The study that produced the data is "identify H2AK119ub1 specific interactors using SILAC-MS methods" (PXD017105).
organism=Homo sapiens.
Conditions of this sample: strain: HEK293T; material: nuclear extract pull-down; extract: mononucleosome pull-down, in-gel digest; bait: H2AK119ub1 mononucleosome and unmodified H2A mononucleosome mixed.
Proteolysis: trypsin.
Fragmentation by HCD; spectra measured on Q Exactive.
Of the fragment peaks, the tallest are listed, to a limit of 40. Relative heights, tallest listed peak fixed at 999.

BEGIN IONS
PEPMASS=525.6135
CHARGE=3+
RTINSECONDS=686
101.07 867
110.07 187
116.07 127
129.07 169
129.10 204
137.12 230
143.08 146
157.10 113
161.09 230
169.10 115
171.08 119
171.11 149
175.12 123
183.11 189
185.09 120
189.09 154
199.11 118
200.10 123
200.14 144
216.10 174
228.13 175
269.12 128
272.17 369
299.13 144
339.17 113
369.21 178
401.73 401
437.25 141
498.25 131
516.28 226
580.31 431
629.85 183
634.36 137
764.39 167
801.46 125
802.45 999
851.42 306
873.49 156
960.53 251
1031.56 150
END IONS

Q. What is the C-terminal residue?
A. R, that is, arginine.

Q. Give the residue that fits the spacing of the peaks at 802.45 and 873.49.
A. Observed 71.04, residue mass 71.04, matched to alanine (A).

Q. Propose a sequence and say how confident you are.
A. TSQVGAASAPAK(+8)ESPR(+10) (0.99)

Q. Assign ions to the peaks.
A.
369.21,y3
498.25,y4
634.36,y5
802.45,y7
401.73,y7 2+
873.49,y8
437.25,y8 2+
960.53,y9
1031.56,y10
516.28,y10 2+
580.31,y12 2+
629.85,y13 2+
189.09,b2
171.08,b2-H2O
299.13,b3-H2O
161.09,a2
129.07,int GA
129.10,int VG-CO
143.08,int AA
157.10,int VG
169.10,int AP
185.09,int SP
200.10,int GAA
200.14,int QV-CO
216.10,int SQ
228.13,int QV
101.07,immonium Q